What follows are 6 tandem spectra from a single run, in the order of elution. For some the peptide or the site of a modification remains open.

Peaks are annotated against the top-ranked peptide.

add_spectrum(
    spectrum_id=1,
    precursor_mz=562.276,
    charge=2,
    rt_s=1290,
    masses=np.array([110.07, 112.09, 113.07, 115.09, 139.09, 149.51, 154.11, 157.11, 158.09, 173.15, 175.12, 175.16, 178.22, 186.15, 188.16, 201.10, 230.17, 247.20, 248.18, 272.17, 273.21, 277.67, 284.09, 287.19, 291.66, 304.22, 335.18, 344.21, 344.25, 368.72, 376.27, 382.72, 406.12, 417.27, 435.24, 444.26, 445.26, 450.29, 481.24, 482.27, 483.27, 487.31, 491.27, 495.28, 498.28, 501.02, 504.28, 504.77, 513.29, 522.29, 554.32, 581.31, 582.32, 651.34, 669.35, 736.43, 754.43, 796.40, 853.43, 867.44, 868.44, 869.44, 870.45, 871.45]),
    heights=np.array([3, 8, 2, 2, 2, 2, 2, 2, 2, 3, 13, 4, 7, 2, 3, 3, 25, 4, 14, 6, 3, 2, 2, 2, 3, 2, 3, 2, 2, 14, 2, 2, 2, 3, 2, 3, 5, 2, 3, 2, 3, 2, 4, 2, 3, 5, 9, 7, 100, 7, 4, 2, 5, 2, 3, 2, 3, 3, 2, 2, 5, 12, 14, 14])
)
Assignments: y1 +R 175.12, b1 +[TMT6plex]-G 287.19, b2 +G 344.21, b3 +T 445.26, b4 +H 582.32, b4 2+ 291.66, b5 +S 669.35, b5 2+ 335.18, y1-H2O 157.11, y1-NH3 158.09, y4-H3PO4 444.26, y5-H3PO4 581.31, b5-H2O 651.34, b6-H2O 2+ 382.72, a3 417.27, a4 554.32, precursor-H3PO4 2+ 513.29, H immonium 110.07, R-NH3 immonium 112.09, intact tag 230.17
Top candidate: [TMT6plex]-GGTHSLS[Phospho]R
Reliability: 95%
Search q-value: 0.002

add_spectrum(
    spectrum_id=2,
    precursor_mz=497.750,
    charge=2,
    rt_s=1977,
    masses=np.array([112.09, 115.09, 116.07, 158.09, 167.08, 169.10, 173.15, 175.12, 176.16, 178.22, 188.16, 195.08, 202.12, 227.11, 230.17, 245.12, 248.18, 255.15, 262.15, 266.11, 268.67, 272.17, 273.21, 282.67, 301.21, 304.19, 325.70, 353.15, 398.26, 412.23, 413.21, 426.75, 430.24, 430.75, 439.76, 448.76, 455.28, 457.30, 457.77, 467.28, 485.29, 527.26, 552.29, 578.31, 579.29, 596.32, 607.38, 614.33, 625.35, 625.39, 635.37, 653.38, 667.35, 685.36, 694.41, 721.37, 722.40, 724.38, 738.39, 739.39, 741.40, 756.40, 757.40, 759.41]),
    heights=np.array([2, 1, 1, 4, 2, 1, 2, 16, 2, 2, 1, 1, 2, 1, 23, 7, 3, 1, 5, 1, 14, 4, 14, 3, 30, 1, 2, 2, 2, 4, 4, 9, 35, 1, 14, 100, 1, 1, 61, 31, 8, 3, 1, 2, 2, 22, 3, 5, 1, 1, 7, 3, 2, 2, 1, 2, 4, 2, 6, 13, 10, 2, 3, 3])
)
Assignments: y1 +R 175.12, y2 +S 262.15, y4 +PA 430.24, b1 +[TMT6plex]-A 301.21, b2 +P 398.26, y1-NH3 158.09, y2-NH3 245.12, y4-H2O 412.23, y4-NH3 413.21, y6-H3PO4 596.32, b3-H3PO4 467.28, b5-H3PO4 635.37, b6-H3PO4 722.40, a1 273.21, precursor-H3PO4 2+ 448.76, internal PA 169.10, R-NH3 immonium 112.09, intact tag 230.17
Top candidate: [TMT6plex]-APS[Phospho]PASR
Reliability: 99%
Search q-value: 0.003

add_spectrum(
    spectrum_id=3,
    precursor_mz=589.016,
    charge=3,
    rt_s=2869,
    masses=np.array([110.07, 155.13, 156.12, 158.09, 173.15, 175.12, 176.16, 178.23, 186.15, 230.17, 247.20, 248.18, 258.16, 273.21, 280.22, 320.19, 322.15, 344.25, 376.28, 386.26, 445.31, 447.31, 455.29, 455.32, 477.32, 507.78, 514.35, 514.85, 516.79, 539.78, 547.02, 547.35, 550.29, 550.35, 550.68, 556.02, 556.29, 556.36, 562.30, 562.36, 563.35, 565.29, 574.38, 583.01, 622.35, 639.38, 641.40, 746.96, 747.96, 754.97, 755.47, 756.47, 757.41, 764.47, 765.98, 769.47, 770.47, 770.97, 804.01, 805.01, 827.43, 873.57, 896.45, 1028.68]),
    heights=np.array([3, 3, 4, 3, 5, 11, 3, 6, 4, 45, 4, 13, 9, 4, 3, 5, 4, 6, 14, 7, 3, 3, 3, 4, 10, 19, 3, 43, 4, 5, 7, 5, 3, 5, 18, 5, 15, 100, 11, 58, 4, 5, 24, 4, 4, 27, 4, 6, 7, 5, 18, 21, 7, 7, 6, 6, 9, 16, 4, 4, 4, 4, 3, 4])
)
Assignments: y1 +K[TMT6plex] 376.28, y2 +T 477.32, y3 +P 574.38, y5 +PK[TMT6plex] 1028.68, y5 2+ 514.85, y8-H3PO4 2+ 641.40, b2-H2O 455.29, b4-H3PO4 639.38, b4-H3PO4 2+ 320.19, b6-H3PO4 2+ 547.35, a2 445.31, precursor-H3PO4 3+ 556.36, precursor-H2O 3+ 583.01, intact tag 230.17
Top candidate: [TMT6plex]-RSPS[Phospho]PK[TMT6plex]PTK[TMT6plex]
Reliability: 65%
Close rivals: [TMT6plex]-RS[Phospho]PSPK[TMT6plex]PTK[TMT6plex] [30%]
Same sequence; the site is what is uncertain.

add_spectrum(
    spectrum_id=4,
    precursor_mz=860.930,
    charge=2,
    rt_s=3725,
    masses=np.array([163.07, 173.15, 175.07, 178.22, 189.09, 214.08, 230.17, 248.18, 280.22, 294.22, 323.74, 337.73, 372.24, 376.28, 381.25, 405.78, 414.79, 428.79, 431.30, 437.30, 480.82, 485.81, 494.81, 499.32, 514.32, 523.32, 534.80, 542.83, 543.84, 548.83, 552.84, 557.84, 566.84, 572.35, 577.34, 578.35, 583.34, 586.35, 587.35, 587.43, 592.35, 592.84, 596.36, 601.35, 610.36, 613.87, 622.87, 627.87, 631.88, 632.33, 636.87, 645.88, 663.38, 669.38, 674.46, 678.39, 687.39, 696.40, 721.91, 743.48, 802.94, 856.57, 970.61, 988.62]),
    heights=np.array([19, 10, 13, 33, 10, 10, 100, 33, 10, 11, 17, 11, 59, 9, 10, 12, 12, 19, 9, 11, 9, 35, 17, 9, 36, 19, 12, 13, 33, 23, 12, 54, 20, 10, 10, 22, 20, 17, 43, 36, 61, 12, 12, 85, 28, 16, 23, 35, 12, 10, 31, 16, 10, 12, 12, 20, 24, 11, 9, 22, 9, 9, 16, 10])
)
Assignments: y2 +SG 163.07, b1 +[TMT6plex]-K[TMT6plex] 587.43, b2 +S 674.46, b3-H3PO4 743.48, b4-H3PO4 856.57, b5-H3PO4 970.61, b6-H3PO4 2+ 514.32, b7-H3PO4 2+ 557.84, b8-H3PO4 2+ 601.35, b9-H3PO4 2+ 636.87, b10-H3PO4 2+ 687.39, intact tag 230.17
Top candidate: [TMT6plex]-K[TMT6plex]SS[Phospho]LNGSSATSSG
Reliability: 95%

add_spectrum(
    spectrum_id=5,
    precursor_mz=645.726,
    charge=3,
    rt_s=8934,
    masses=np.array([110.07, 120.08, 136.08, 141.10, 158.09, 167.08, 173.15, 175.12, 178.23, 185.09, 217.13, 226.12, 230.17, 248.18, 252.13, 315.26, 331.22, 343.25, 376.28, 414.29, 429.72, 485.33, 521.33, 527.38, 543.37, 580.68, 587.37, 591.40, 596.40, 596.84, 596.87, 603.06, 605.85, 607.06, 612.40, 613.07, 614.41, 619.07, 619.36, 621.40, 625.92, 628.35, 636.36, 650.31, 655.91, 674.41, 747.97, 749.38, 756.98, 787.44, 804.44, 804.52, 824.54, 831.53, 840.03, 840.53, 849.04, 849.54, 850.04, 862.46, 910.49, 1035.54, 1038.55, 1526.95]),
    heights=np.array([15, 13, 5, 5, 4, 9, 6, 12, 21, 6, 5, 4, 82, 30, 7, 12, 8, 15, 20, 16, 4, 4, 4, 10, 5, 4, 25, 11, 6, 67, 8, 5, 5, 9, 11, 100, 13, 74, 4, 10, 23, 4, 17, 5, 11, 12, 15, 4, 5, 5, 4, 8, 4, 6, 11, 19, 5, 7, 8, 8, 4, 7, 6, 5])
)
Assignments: y1 +K[TMT6plex] 376.28, y3 +PN 587.37, b1 +[TMT6plex]-I 343.25, b2 +A 414.29, b3 +I 527.38, b4 +S 614.41, b6 +PL 824.54, b7 2+ +K[TMT6plex] 591.40, y7-H3PO4 2+ 612.40, y8-H3PO4 2+ 655.91, y10-H3PO4 2+ 747.97, b4-H2O 596.40, b8-H3PO4 2+ 625.92, a1 315.26, precursor-H3PO4 3+ 613.07, intact tag 230.17
Top candidate: [TMT6plex]-IAISPLK[TMT6plex]S[Phospho]PNK[TMT6plex]
Reliability: 98%

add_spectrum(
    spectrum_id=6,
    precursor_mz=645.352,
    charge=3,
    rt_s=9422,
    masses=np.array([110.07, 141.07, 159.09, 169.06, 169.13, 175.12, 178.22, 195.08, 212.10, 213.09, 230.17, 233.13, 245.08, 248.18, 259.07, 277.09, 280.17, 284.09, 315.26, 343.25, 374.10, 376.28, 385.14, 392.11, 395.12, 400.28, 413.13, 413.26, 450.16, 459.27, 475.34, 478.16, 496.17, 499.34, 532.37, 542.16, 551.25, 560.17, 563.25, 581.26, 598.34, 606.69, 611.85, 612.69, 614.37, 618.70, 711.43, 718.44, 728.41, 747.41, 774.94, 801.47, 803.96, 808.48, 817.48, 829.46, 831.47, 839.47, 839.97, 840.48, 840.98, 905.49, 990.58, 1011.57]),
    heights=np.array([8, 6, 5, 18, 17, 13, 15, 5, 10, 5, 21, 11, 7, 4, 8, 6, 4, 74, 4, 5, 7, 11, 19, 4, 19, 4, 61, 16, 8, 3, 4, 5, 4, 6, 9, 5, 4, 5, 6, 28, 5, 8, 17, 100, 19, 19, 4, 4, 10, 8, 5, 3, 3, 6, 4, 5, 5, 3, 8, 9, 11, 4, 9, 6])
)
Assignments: y1 +R 175.12, y4 +NGL 459.27, y7 2+ +PIR 413.26, b1 +[TMT6plex]-L 343.25, b2 +G 400.28, b3 +V 499.34, b4 +D 614.37, b5 +N 728.41, b6 +T 829.46, y5-NH3 598.34, y6-NH3 711.43, y7-NH3 808.48, y11-H3PO4 2+ 611.85, y14-H3PO4 2+ 747.41, b8-H3PO4 1011.57, b13-H3PO4 2+ 774.94, b14-H3PO4 2+ 831.47, a1 315.26, a6 801.47, precursor-H3PO4 3+ 612.69, intact tag 230.17
Top candidate: [TMT6plex]-LGVDNTLS[Phospho]PIRNGLR
Reliability: 98%
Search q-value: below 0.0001

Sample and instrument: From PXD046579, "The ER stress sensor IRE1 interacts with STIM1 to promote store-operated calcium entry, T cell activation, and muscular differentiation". Taxonomy: Mus musculus. Lysis, trypsin digestion, TMT labelling, pooling, Fe-NTA phosphopeptide enrichment; nanoLC C18 180 min gradient on Orbitrap Fusion Lumos, DDA with HCD MS2 in Orbitrap. Sample details: strain: mouse embryonic fibroblasts; material: cells; medium: 25 mM glucose medium; extract: Fe-NTA phosphopeptide enrichment; mixed genotypes: IRE1 knockout and IRE1 knockout with IRE1-HA re-expression. Peptides were generated by digestion with trypsin. Acquired on Orbitrap Fusion Lumos with HCD.